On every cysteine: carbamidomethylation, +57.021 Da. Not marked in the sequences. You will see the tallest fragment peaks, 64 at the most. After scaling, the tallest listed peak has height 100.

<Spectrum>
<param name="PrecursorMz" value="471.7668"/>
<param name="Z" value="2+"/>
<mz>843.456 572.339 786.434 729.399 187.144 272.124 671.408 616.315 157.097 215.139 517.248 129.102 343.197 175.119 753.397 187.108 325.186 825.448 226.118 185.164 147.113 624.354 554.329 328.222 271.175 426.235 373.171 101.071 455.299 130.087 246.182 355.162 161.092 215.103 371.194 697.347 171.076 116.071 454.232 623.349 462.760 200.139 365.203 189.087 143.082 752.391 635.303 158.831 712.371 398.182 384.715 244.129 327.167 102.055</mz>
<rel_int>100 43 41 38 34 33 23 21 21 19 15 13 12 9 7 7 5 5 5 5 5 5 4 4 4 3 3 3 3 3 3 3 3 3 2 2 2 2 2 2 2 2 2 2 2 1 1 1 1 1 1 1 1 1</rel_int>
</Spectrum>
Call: VGDVTPQVK (99%)
PTMs: none
Elemental formula: C41H71N11O14
Error: +0.9 ppm
Intensity explained: 65%
Bond coverage: 6 of 8
Protein match: Treacle protein (TCOF1, Q13428)
Residues: 245-253
Measured neutral mass: 941.519 Da
Residues whose order the peaks leave open: T5-Q7
Identified fragments: [(101.07, "Imm-Q"), (129.10, "a2"), (130.09, "y1-NH3"), (147.11, "y1"), (157.10, "b2"), (187.11, "DV-CO internal"), (215.10, "DV internal"), (226.12, "PQ internal"), (244.13, "a3"), (246.18, "y2"), (272.12, "b3"), (325.19, "PQV internal"), (327.17, "TPQ internal"), (343.20, "a4"), (371.19, "b4"), (373.17, "GDVT internal"), (384.72, "y7-H2O++"), (426.24, "VTPQ internal"), (454.23, "b5-H2O"), (462.76, "precursor-H2O++"), (554.33, "y5-H2O"), (572.34, "y5"), (671.41, "y6"), (697.35, "b7"), (786.43, "y7"), (825.45, "y8-H2O"), (843.46, "y8")]

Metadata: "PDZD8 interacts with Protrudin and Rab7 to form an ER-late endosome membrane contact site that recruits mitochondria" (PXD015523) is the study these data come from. Biological source: Homo sapiens. Experimental condition: strain: HCT116; material: cells; treatment: DSP crosslinking; extract: immunoprecipitation, on-bead tryptic digest. Digest: trypsin. Instrument: Q Exactive Plus. Fragment m/z values are singly charged equivalents where a charge could be assigned, and as recorded otherwise.